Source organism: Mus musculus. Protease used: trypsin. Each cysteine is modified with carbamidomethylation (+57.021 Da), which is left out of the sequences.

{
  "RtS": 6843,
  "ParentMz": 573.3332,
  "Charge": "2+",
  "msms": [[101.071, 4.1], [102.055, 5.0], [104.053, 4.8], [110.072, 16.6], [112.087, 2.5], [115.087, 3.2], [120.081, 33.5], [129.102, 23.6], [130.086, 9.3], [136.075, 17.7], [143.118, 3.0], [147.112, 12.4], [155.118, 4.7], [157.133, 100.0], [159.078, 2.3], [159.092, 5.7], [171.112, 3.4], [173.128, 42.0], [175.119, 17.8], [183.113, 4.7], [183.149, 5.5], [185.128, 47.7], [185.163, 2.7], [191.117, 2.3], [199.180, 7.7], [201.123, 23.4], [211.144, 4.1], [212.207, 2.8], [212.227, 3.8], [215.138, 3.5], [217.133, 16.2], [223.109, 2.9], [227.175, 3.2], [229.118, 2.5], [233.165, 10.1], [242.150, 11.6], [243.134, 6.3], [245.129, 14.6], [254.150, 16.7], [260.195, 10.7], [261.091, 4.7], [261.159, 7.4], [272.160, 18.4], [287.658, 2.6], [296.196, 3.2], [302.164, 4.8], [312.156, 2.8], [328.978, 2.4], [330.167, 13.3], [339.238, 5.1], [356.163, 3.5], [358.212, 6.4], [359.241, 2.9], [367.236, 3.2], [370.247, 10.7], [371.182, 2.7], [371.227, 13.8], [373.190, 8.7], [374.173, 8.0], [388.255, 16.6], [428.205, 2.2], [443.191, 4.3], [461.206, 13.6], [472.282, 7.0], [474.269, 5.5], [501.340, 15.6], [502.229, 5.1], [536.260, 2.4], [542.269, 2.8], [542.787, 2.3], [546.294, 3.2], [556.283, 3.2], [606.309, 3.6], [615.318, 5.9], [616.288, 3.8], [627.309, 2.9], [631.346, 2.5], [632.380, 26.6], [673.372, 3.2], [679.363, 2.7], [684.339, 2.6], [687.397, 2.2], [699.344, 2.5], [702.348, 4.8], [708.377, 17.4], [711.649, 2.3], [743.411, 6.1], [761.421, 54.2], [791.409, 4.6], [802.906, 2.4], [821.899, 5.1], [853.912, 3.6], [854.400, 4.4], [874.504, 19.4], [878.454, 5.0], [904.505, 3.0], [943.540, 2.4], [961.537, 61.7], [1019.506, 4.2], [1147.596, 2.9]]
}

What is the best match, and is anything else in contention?
- ALSLEMIQLK, probability 99%

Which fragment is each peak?
147.112 → y1
260.195 → y2
388.255 → y3
501.340 → y4
632.380 → y5
761.421 → y6
874.504 → y7
961.537 → y8
185.128 → b2
272.160 → b3
129.102 → y1-H2O
130.086 → y1-NH3
370.247 → y3-H2O
371.227 → y3-NH3
743.411 → y6-H2O
254.150 → b3-H2O
367.236 → b4-H2O
157.133 → a2
173.128 → internal LS-CO
183.113 → internal LS-H2O
201.123 → internal LS
215.138 → internal LE-CO
242.150 → internal IQ
243.134 → internal LE
245.129 → internal MI
261.091 → internal EM
312.156 → internal SLE-H2O
330.167 → internal SLE
356.163 → internal LEM-H2O
373.190 → internal MIQ
374.173 → internal LEM
461.206 → internal SLEM
502.229 → internal EMIQ
101.071 → immonium Q
102.055 → immonium E
104.053 → immonium M
Further peaks fit a co-eluting peptide: IPFLLSGTSYKDLM(ox)PHDLAR, 4+, precursor 573.30. Ions: y1 175.119, b2 211.144, b3 358.212, y3 359.241, y4 474.269, y6 708.377